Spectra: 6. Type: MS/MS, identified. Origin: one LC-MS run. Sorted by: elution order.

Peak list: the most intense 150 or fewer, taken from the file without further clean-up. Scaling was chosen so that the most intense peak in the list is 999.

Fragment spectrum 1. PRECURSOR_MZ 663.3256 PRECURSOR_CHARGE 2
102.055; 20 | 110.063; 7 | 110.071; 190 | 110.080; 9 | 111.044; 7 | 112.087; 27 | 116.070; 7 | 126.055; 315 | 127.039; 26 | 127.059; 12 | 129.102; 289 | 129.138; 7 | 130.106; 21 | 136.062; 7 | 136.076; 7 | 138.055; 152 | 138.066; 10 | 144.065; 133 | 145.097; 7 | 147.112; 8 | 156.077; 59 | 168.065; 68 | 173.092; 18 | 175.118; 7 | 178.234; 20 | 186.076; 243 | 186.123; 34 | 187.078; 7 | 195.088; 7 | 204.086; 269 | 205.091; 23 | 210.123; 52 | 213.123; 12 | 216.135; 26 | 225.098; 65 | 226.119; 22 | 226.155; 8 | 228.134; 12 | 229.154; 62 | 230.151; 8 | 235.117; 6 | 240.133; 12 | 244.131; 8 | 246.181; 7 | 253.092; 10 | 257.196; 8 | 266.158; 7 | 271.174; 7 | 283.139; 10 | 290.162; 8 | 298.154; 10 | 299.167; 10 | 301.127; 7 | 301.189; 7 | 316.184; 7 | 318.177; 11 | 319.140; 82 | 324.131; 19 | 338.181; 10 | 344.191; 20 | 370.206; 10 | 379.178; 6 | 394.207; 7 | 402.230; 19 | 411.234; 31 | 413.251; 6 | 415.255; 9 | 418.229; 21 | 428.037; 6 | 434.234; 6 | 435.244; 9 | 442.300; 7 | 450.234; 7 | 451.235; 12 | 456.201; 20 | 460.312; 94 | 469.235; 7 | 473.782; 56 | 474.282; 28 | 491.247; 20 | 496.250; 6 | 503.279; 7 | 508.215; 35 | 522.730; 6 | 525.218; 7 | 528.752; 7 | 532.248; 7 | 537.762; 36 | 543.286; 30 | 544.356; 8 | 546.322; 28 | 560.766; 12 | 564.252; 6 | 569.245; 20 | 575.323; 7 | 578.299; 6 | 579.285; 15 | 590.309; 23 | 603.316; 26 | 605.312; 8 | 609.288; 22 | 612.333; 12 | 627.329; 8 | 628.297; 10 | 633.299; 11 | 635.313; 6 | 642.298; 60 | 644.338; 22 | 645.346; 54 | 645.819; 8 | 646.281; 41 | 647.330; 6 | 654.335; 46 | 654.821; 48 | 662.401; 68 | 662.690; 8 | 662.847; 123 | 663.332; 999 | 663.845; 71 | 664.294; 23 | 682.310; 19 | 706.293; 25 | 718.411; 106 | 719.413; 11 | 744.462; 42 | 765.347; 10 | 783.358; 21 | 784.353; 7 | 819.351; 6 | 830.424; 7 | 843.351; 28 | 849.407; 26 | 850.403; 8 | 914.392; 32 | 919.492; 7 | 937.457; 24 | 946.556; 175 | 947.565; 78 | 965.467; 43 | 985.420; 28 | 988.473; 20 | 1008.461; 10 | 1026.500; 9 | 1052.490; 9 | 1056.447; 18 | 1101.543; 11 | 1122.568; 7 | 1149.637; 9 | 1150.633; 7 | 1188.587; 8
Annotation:
- 318.177: y3 +GKN
- 543.286: y5 +PQ
- 644.338: y6 +T
- 988.473: y10
- 1101.543: y11 +I
- 1188.587: y12 +S
- 225.098: b2 +HS
- 338.181: b3 +I
- 496.250: b5 +SA
- 682.310: b7 +AD
- 783.358: b8 +T
- 1008.461: b10 +PQ
- 244.131: y2-NH3
- 765.347: b8-H2O
- 654.821: parent-NH3 2+
- 110.071: imm. H
Peptide: HSISAADTPQGKN (high)

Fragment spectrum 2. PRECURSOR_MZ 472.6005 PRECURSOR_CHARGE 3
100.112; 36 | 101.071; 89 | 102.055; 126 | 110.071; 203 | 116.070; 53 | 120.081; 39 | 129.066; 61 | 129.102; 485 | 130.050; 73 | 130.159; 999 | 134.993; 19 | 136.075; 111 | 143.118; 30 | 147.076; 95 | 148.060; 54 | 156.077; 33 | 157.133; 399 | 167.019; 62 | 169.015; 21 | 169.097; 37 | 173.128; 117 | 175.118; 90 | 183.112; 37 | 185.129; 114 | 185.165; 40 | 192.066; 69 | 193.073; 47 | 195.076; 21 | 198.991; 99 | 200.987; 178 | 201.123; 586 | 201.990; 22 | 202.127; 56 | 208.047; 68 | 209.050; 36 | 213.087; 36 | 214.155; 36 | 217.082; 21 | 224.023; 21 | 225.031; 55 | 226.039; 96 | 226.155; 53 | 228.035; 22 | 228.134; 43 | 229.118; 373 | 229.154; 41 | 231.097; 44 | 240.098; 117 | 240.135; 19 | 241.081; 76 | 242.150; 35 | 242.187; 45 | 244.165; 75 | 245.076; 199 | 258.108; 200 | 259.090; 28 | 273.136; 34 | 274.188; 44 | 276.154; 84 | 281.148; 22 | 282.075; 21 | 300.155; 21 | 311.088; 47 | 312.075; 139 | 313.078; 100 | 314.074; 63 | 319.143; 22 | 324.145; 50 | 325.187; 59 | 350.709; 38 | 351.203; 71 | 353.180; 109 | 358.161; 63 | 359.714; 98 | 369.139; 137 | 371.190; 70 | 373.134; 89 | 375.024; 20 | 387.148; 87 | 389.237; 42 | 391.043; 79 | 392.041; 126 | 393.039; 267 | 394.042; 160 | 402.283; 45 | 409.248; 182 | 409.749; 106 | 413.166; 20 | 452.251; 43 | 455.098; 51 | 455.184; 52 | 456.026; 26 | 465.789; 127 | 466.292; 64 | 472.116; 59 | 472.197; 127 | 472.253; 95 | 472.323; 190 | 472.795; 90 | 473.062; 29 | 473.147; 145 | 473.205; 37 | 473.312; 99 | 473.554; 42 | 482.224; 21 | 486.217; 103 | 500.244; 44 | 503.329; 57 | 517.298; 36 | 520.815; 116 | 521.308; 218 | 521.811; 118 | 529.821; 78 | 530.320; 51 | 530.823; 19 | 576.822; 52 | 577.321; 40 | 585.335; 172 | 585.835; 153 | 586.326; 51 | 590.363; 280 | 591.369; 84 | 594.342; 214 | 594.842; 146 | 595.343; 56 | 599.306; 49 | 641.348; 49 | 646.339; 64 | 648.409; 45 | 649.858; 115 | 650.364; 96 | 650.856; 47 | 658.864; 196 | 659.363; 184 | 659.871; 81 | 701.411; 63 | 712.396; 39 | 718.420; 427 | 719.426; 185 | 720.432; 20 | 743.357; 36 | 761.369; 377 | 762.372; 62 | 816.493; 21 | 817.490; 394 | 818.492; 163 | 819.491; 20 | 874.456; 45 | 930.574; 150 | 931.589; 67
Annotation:
- 175.118: y1 +R
- 274.188: y2 +V
- 402.283: y3 +K
- 503.329: y4 +T
- 590.363: y5 +S
- 718.420: y6 +Q
- 359.714: y6 2+
- 817.490: y7 +V
- 409.248: y7 2+
- 930.574: y8 +I
- 465.789: y8 2+
- 529.821: y9 2+ +Q
- 594.342: y10 2+ +E
- 658.864: y11 2+ +E
- 229.118: b2 +VE
- 358.161: b3 +E
- 486.217: b4 +Q
- 599.306: b5 +I
- 350.709: y6-H2O 2+
- 351.203: y6-NH3 2+
- 520.815: y9-H2O 2+
- 521.308: y9-NH3 2+
- 585.335: y10-H2O 2+
- 649.858: y11-H2O 2+
- 201.123: a2
- 353.180: internal EQI-H2O
- 371.190: internal EQI
- 101.071: imm. Q
- 102.055: imm. E
- 202.127: a2 M+1
- 409.749: y7 2+ M+1
- 466.292: y8 2+ M+1
- 521.811: y9-NH3 2+ M+1
- 530.320: y9 2+ M+1
- 530.823: y9 2+ M+2
- 585.835: y10-H2O 2+ M+1
- 591.369: y5 M+1
- 594.842: y10 2+ M+1
- 595.343: y10 2+ M+2
- 650.364: y11-H2O 2+ M+1
- 659.363: y11 2+ M+1
- 719.426: y6 M+1
- 720.432: y6 M+2
- 818.492: y7 M+1
- 819.491: y7 M+2
Peptide: VEEQIVQSTKVR (very high)

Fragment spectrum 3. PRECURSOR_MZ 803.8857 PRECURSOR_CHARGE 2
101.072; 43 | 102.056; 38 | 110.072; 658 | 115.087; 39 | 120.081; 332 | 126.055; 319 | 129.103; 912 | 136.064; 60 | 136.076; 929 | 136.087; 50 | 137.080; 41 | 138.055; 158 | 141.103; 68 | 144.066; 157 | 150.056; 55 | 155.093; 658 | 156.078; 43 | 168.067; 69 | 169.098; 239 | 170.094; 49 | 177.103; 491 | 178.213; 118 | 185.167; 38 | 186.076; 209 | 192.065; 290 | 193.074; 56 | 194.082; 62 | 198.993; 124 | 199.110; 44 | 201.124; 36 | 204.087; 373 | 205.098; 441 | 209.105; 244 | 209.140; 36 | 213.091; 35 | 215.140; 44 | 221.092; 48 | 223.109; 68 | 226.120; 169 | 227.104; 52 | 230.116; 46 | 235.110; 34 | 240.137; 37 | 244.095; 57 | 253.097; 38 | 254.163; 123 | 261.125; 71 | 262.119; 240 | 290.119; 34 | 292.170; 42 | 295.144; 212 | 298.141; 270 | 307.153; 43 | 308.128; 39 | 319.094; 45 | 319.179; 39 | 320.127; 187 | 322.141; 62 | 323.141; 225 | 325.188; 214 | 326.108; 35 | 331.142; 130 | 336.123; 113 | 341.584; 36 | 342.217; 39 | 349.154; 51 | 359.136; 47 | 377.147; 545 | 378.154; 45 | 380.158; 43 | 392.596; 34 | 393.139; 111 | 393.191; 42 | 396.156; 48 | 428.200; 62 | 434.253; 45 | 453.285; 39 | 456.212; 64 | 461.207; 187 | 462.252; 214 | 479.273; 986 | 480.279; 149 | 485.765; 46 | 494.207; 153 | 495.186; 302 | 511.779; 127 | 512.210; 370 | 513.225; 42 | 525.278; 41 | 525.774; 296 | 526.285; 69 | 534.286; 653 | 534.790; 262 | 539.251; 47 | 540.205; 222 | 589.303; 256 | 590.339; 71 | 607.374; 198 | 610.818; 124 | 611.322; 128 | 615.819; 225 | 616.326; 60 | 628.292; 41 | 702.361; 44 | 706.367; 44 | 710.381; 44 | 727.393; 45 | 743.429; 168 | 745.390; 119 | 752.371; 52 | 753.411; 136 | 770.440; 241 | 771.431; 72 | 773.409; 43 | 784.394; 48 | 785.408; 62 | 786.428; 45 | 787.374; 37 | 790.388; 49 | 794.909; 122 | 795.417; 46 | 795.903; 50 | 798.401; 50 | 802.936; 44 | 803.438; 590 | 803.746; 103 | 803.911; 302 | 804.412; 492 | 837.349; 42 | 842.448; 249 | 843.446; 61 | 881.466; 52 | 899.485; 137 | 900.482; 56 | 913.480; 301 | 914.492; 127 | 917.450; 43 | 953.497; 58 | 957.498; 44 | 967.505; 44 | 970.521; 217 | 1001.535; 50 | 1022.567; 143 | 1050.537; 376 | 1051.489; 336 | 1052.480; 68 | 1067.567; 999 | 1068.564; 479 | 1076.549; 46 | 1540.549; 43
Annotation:
- 155.093: y1 +H-(-0.98)
- 254.163: y2 +V
- 479.273: y4 +PQ
- 607.374: y5 +K
- 770.440: y6 +Y
- 899.485: y7 +E
- 970.521: y8 +A
- 485.765: y8 2+
- 1067.567: y9 +P
- 534.286: y9 2+
- 615.819: y10 2+ +Y
- 205.098: b2 +GF
- 262.119: b3 +G
- 377.147: b4 +D
- 540.205: b5 +Y
- 837.349: b8 +PAE
- 462.252: y4-NH3
- 590.339: y5-NH3
- 753.411: y6-NH3
- 881.466: y7-H2O
- 953.497: y8-NH3
- 1050.537: y9-NH3
- 525.278: y9-H2O 2+
- 525.774: y9-NH3 2+
- 359.136: b4-H2O
- 177.103: a2
- 349.154: a4
- 141.103: internal PA-CO
- 169.098: internal PA
- 226.120: internal PQ
- 261.125: internal YP
- 298.141: internal PAE
- 320.127: internal FGD
- 325.188: internal PQV
- 336.123: internal GDY
- 453.285: internal KPQV
- 461.207: internal YPAE
- 589.303: internal PAEYK
- 101.072: imm. Q
- 102.056: imm. E
- 110.072: imm. H
- 120.081: imm. F
- 136.076: imm. Y
- 137.080: imm. Y M+1
- 378.154: b4 M+1
- 480.279: y4 M+1
- 534.790: y9 2+ M+1
- 900.482: y7 M+1
- 1068.564: y9 M+1
Peptide: GFGDYPAEYKPQVH-(-0.98) (very high)

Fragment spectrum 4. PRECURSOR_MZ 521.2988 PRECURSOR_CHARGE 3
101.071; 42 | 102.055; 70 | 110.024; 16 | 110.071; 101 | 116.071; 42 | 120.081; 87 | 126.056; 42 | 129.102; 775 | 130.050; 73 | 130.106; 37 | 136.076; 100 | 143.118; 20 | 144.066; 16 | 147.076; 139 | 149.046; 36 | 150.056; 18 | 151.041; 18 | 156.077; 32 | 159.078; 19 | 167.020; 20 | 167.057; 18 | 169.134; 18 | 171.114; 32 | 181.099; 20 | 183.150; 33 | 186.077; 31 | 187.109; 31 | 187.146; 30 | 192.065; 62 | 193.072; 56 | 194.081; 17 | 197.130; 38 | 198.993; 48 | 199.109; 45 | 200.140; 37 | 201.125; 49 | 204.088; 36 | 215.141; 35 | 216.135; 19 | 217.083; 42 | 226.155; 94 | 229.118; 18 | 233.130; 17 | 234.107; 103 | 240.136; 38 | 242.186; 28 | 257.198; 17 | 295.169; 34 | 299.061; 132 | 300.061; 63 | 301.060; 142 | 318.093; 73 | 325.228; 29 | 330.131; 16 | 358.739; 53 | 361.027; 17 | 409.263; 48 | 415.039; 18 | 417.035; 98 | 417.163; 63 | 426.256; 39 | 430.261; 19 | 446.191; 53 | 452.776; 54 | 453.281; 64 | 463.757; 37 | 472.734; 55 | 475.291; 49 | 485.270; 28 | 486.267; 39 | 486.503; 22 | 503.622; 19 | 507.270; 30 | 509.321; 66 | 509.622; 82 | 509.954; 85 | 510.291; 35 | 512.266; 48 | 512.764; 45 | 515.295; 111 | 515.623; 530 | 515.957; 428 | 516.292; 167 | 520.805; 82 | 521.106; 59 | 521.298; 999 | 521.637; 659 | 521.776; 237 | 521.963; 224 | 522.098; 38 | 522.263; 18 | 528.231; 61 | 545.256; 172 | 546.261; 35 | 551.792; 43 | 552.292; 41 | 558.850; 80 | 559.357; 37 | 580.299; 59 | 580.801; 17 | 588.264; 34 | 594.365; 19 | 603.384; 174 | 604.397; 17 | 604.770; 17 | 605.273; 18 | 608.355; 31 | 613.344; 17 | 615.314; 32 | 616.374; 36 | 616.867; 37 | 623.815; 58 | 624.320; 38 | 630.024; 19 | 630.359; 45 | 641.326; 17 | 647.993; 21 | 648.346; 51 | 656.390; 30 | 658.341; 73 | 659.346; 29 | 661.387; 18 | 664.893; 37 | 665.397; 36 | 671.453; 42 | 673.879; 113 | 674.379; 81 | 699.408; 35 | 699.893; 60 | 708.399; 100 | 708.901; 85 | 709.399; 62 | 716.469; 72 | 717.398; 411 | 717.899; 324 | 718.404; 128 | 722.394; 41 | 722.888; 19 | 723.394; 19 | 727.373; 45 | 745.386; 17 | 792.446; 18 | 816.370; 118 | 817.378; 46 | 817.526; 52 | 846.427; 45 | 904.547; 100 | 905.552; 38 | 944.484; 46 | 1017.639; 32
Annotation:
- 147.076: y1 +Q
- 234.107: y2 +S
- 475.291: y4 +KI
- 603.384: y5 +K
- 716.469: y6 +I
- 358.739: y6 2+
- 817.526: y7 +T
- 409.263: y7 2+
- 904.547: y8 +S
- 452.776: y8 2+
- 1017.639: y9 +L
- 509.321: y9 2+
- 558.850: y10 2+ +V
- 616.374: y11 2+ +D
- 673.879: y12 2+ +D
- 717.398: y13 2+ +S
- 216.135: b2 +KS
- 446.191: b4 +DD
- 545.256: b5 +V
- 658.341: b6 +L
- 745.386: b7 +S
- 846.427: b8 +T
- 608.355: b11 2+ +IKK
- 664.893: b12 2+ +I
- 708.399: b13 2+ +S
- 130.050: y1-NH3
- 217.083: y2-NH3
- 199.109: b2-NH3
- 528.231: b5-NH3
- 641.326: b6-NH3
- 727.373: b7-H2O
- 656.390: b12-NH3 2+
- 699.408: b13-H2O 2+
- 699.893: b13-NH3 2+
- 515.295: parent-H2O 3+
- 515.623: parent-NH3 3+
- 521.298: parent 3+
- 187.146: internal TI-CO
- 197.130: internal TI-H2O
- 201.125: internal LS
- 215.141: internal TI
- 242.186: internal IK
- 257.198: internal KK
- 318.093: internal SDD
- 330.131: internal DDV
- 417.163: internal SDDV
- 101.071: imm. Q
- 515.957: parent-NH3 3+ M+1
- 516.292: parent-NH3 3+ M+2
- 521.637: parent 3+ M+1
- 546.261: b5 M+1
- 559.357: y10 2+ M+1
- 659.346: b6 M+1
- 665.397: b12 2+ M+1
- 674.379: y12 2+ M+1
- 708.901: b13 2+ M+1
- 709.399: b13 2+ M+2
- 717.899: y13 2+ M+1
- 718.404: y13 2+ M+2
- 905.552: y8 M+1
Peptide: KSDDVLSTIKKISQ (very high)

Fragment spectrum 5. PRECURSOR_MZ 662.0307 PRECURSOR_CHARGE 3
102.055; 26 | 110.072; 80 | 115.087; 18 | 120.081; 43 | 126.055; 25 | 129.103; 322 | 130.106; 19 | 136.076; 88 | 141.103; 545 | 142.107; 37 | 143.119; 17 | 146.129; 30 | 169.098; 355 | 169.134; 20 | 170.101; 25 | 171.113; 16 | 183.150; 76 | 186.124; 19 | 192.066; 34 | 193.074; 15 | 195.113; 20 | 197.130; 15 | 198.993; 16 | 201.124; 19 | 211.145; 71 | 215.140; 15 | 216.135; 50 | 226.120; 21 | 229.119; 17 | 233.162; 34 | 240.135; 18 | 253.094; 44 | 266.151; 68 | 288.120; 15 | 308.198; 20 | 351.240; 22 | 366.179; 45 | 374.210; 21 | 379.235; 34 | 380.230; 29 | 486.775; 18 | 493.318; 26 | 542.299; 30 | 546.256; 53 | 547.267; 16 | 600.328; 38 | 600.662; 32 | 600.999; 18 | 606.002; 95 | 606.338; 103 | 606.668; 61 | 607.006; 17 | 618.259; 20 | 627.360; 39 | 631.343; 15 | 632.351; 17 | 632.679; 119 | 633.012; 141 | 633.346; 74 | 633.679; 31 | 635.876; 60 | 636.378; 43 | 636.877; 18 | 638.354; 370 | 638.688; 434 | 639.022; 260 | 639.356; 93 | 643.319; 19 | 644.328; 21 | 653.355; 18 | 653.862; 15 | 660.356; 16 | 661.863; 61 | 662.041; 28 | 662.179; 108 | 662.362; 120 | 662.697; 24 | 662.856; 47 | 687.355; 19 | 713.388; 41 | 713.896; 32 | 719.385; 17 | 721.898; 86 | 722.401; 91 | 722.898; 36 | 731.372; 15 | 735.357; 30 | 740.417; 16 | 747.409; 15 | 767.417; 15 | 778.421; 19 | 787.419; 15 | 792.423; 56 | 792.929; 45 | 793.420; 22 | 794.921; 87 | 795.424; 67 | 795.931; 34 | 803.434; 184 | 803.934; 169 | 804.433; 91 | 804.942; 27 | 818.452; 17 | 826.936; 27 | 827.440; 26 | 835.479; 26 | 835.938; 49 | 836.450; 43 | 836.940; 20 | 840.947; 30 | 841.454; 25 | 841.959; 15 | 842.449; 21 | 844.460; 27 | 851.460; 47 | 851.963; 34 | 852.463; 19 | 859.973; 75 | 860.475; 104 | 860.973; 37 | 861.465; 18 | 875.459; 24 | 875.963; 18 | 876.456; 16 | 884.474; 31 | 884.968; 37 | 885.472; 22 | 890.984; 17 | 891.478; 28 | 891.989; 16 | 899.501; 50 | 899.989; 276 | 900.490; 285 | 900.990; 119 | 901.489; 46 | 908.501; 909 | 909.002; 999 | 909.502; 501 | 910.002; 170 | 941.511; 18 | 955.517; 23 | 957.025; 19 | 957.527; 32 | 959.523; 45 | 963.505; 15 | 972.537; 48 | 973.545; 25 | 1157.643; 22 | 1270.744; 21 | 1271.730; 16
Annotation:
- 146.129: y1 +K-(-0.98)
- 233.162: y2 +S
- 380.230: y3 +F
- 493.318: y4 +L
- 835.479: y7 +ARD
- 972.537: y8 +H
- 486.775: y8 2+
- 1270.744: y11 +LGK
- 635.876: y11 2+
- 721.898: y13 2+ +GD
- 803.434: y14 2+ +Y
- 859.973: y15 2+ +L
- 908.501: y16 2+ +P
- 606.002: y16 3+
- 957.025: y17 2+ +P
- 638.354: y17 3+
- 169.098: b2 +AP
- 266.151: b3 +P
- 379.235: b4 +L
- 542.299: b5 +Y
- 129.103: y1-NH3
- 216.135: y2-NH3
- 747.409: y6-NH3
- 374.210: y6-NH3 2+
- 818.452: y7-NH3
- 955.517: y8-NH3
- 627.360: y11-NH3 2+
- 713.388: y13-NH3 2+
- 794.921: y14-NH3 2+
- 851.460: y15-NH3 2+
- 899.501: y16-H2O 2+
- 899.989: y16-NH3 2+
- 141.103: a2
- 351.240: a4
- 143.119: internal LG-CO
- 171.113: internal LG
- 183.150: internal PL-CO
- 186.124: internal GK
- 195.113: internal PP
- 201.124: internal DL-CO
- 211.145: internal PL
- 229.119: internal DL
- 308.198: internal PPL
- 546.256: internal PLYGD
- 110.072: imm. H
- 120.081: imm. F
- 136.076: imm. Y
- 130.106: y1-NH3 M+1
- 142.107: a2 M+1
- 170.101: b2 M+1
- 606.338: y16 3+ M+1
- 606.668: y16 3+ M+2
- 607.006: y16 3+ M+3
- 636.378: y11 2+ M+1
- 636.877: y11 2+ M+2
- 638.688: y17 3+ M+1
- 639.022: y17 3+ M+2
- 639.356: y17 3+ M+3
- 713.896: y13-NH3 2+ M+1
- 722.401: y13 2+ M+1
- 722.898: y13 2+ M+2
- 795.424: y14-NH3 2+ M+1
- 795.931: y14-NH3 2+ M+2
- 803.934: y14 2+ M+1
- 804.433: y14 2+ M+2
- 804.942: y14 2+ M+3
- 851.963: y15-NH3 2+ M+1
- 852.463: y15-NH3 2+ M+2
- 860.475: y15 2+ M+1
- 860.973: y15 2+ M+2
- 900.490: y16-NH3 2+ M+1
- 900.990: y16-NH3 2+ M+2
- 901.489: y16-NH3 2+ M+3
- 909.002: y16 2+ M+1
- 909.502: y16 2+ M+2
- 910.002: y16 2+ M+3
- 957.527: y17 2+ M+1
- 973.545: y8 M+1
Peptide: APPLYGDLGKHARDLFSK-(-0.98) (very high)

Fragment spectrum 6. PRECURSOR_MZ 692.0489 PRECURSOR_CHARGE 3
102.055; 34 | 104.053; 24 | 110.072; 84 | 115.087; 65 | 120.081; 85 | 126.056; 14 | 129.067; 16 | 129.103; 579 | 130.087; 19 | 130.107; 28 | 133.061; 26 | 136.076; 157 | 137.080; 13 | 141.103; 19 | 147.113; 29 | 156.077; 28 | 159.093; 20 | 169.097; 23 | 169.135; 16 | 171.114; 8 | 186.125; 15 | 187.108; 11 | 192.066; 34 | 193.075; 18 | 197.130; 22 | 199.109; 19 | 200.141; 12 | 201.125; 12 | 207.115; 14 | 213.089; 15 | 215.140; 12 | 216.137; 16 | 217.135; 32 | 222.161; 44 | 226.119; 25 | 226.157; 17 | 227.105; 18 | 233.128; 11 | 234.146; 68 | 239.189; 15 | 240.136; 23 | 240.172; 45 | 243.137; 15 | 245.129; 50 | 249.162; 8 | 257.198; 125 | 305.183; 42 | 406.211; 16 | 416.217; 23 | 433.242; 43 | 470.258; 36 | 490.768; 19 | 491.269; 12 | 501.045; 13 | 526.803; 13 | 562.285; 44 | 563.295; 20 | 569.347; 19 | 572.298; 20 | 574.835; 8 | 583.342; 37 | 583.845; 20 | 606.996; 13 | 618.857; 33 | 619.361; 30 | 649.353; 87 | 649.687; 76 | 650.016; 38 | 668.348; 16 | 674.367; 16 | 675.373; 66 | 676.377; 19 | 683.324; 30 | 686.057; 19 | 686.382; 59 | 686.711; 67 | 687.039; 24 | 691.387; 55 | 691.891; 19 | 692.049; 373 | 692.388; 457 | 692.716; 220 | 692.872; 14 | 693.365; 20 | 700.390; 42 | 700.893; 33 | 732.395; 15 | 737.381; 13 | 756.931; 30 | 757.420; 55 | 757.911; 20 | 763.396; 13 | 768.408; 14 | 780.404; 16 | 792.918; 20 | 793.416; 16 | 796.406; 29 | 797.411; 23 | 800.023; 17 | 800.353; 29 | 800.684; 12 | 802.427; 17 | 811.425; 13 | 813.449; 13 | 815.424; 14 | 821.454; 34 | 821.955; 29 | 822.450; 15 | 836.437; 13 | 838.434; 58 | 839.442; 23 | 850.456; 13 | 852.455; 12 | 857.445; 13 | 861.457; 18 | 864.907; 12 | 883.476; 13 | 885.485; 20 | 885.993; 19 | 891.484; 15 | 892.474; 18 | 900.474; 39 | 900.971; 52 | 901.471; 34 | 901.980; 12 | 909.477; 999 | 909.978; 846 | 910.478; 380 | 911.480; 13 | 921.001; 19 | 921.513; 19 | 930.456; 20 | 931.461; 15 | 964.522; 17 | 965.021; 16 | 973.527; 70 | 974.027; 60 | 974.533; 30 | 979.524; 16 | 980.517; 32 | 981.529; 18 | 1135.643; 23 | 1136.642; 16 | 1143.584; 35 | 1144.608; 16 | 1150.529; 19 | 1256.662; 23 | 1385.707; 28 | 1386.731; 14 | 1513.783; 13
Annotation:
- 147.113: y1 +K
- 234.146: y2 +S
- 305.183: y3 +A
- 433.242: y4 +Q
- 562.285: y5 +E
- 675.373: y6 +L
- 838.434: y7 +Y
- 909.477: y8 +A
- 1135.643: y10 +LI
- 732.395: y13 2+ +RGD
- 973.527: y17 2+
- 649.353: y17 3+
- 257.198: b2 +KK
- 129.103: b2 2+
- 470.258: b8 2+
- 526.803: b9 2+ +L
- 583.342: b10 2+ +I
- 618.857: b11 2+ +A
- 700.390: b12 2+ +Y
- 756.931: b13 2+ +L
- 821.454: b14 2+ +E
- 885.485: b15 2+ +Q
- 921.001: b16 2+ +A
- 964.522: b17 2+ +S
- 130.087: y1-NH3
- 216.137: y2-H2O
- 416.217: y4-NH3
- 900.474: y16-H2O 2+
- 900.971: y16-NH3 2+
- 239.189: b2-H2O
- 240.172: b2-NH3
- 686.382: parent-NH3 3+
- 692.049: parent 3+
- 226.119: internal PQ
- 226.157: internal KP
- 102.055: imm. E
- 136.076: imm. Y
- 137.080: imm. Y M+1
- 583.845: b10 2+ M+1
- 619.361: b11 2+ M+1
- 649.687: y17 3+ M+1
- 650.016: y17 3+ M+2
- 676.377: y6 M+1
- 686.711: parent-NH3 3+ M+1
- 687.039: parent-NH3 3+ M+2
- 692.388: parent 3+ M+1
- 692.716: parent 3+ M+2
- 700.893: b12 2+ M+1
- 821.955: b14 2+ M+1
- 822.450: b14 2+ M+2
- 839.442: y7 M+1
- 885.993: b15 2+ M+1
- 901.471: y16-NH3 2+ M+1
- 901.980: y16-NH3 2+ M+2
- 910.478: y8 M+1
- 911.480: y8 M+2
- 965.021: b17 2+ M+1
- 974.027: y17 2+ M+1
- 974.533: y17 2+ M+2
- 1136.642: y10 M+1
Peptide: KKPQERGDLIAYLEQASK (very high)

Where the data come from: Sample: Diaphorina citri. The analysis was done without digesting the sample with a protease. The mass spectrometer was Orbitrap Fusion Lumos.